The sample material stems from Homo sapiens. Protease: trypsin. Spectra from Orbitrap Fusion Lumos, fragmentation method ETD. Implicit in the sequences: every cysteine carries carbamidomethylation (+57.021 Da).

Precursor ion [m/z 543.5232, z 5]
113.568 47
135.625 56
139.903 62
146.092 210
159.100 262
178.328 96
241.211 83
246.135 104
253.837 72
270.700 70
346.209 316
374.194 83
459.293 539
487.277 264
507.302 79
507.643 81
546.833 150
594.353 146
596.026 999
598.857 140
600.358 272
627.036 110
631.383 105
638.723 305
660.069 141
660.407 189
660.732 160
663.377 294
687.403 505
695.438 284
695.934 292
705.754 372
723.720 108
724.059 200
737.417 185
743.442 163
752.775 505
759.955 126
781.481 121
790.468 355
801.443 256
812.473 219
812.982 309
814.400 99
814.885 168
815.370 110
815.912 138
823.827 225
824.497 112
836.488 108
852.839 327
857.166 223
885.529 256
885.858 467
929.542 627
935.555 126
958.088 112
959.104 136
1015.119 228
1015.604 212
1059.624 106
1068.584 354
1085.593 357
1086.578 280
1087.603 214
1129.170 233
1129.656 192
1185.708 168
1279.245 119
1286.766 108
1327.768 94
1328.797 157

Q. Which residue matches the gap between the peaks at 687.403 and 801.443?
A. Peak-to-peak difference 114.040; matches asparagine (N), residue mass 114.043.

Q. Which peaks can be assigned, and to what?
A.
596.026	z16^3+
929.542	c8
459.293	c4
752.775	z20^3+
687.403	c6
705.754	c19^3+
790.468	z21^3+
852.839	c23^3+
346.209	c3
638.723	z17^3+
663.377	c12^2+
695.934	z12^2+ isotope
695.438	z12^2+
600.358	z5
487.277	z4
159.100	z1
801.443	c7
823.827	c22^3+
857.166	z23^3+
812.473	c15^2+
146.092	c1
660.407	c18^3+ isotope
737.417	z6
743.442	c20^3+
660.069	c18^3+
598.857	c11^2+
935.555	z8
759.955	z13^2+
627.036	c17^3+
836.488	z7
631.383	z11^2+
246.135	z2
374.194	z3

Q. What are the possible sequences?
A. QLSLDINKLPGEKLGRVVHIIQSR
Estimated confidence: 0.99
Lower-ranked matches: none found

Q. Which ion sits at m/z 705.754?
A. At m/z 705.754: c19^3+, corresponding to the first 19 residues (QLSLDINKLPGEKLGRVVH), charge 3+.

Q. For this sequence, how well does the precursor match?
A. The error is +1.2 ppm, given a calculated m/z of 543.5225.

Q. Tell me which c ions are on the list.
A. c1, c3, c4, c6, c7, c8, c11, c12, c15, c17, c18, c19, c20, c22 and c23.

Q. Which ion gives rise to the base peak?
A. m/z 596.026 = z16^3+; the last 16 residues (LPGEKLGRVVHIIQSR), charge 3+.